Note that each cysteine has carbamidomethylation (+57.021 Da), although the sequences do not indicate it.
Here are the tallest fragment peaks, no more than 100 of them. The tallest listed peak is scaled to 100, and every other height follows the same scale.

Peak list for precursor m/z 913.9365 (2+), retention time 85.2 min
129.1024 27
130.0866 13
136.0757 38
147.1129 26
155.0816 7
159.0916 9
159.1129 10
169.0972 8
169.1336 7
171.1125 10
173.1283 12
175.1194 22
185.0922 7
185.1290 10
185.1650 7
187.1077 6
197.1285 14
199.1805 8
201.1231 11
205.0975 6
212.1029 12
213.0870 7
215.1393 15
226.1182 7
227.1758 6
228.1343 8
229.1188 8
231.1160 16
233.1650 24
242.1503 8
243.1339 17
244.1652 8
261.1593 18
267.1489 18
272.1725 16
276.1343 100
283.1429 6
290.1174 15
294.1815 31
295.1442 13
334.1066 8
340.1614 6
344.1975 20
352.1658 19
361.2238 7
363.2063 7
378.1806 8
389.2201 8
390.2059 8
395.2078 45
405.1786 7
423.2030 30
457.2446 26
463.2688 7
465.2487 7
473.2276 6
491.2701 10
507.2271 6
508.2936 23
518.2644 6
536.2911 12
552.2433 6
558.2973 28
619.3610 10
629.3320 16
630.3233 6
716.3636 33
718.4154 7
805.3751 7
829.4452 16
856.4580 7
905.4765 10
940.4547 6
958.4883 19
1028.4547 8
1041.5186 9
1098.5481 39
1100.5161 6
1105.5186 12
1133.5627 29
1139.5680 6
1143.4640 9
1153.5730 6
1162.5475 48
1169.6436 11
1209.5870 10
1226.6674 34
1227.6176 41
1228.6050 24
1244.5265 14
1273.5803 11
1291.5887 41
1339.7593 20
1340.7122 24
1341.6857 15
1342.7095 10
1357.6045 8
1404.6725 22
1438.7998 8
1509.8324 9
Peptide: AGFFLEGM[+15.9949]ELSATYFK
Conf.: 99%
Matched intensity: 45%
Bonds covered: 13 of 15
Source protein: Elongation factor P (Esi_0032_0125, D7FX61)
Protein positions: 172-187
Protein's organism: Ectocarpus siliculosus
Precursor neutral mass: 1825.858 Da
Order not fixed by the main ion series: A1-F3
Peak assignments: b3 = 276.1343; y10 = 1162.5475; a4 = 395.2078; y11 = 1291.5887; y10-CH4SO = 1098.5481; imm. Y = 136.0757; y6 = 716.3636; y2 = 294.1815; b4 = 423.2030; y4 = 558.2973; y1-H2O = 129.1024; y1 = 147.1129; y3 = 457.2446; a5 = 508.2936; y12 = 1404.6725; int GFF = 352.1658; y8 = 958.4883; y5 = 629.3320; y7 = 829.4452; y1-NH3 = 130.0866; y9 = 1105.5186; b5 = 536.2911; y11-H2O = 1273.5803; int EGM[+15.9949] = 334.1066; int FLE = 390.2059; int GFFL = 465.2487

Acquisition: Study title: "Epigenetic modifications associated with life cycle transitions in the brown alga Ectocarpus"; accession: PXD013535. This one is from Ectocarpus siliculosus. Conditions of this sample: strain: Ec32; material: histones from isolated nuclei; extract: acid-extracted histones, SDS-PAGE gel band, protease digest. Cleaved with trypsin. Run on Q Exactive HF-X, fragmented with HCD.